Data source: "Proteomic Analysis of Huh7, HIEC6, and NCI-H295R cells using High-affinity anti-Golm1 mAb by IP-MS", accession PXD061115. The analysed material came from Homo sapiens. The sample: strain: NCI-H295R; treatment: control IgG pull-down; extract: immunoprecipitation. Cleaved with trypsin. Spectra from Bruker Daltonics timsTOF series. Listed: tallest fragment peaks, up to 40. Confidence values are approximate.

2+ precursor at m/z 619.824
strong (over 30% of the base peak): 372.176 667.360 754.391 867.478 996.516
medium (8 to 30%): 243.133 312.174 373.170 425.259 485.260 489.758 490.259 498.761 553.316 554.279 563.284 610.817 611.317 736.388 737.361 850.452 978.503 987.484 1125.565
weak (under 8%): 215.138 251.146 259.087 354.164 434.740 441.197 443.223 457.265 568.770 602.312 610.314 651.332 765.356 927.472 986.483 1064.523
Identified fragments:
| m/z | ion |
|---|---|
| 312.174 | y2 |
| 425.259 | y3 |
| 553.316 | y4 |
| 667.360 | y5 |
| 754.391 | y6 |
| 867.478 | y7 |
| 996.516 | y8 |
| 498.761 | y8^2+ |
| 1125.565 | y9 |
| 563.284 | y9^2+ |
| 243.133 | b2 |
| 372.176 | b3 |
| 485.260 | b4 |
| 927.472 | b8 |
| 1064.523 | b9 |
| 736.388 | y6-H2O |
| 737.361 | y6-NH3 |
| 850.452 | y7-NH3 |
| 978.503 | y8-H2O |
| 489.758 | y8-H2O^2+ |
| 354.164 | b3-H2O |
| 554.279 | b5-H2O |
| 215.138 | a2 |
| 457.265 | a4 |
| 610.817 | precursor-H2O^2+ |
| 611.317 | precursor-NH3^2+ |
| 251.146 | internal LH |
| 443.223 | internal LSNQ |
Match: LEELSNQLHR
Chance of being right: 99%
Also possible: none
Modifications: none | Molecular formula: C52H87N17O18 | Monoisotopic mass: 1237.6415 Da | Bonds covered: 9 of 9 | Protein: Unconventional myosin-Vc (MYO5C, Q9NQX4) | Residues: 1243-1252 | Protein's organism: Homo sapiens | Measured neutral mass: 1237.633 Da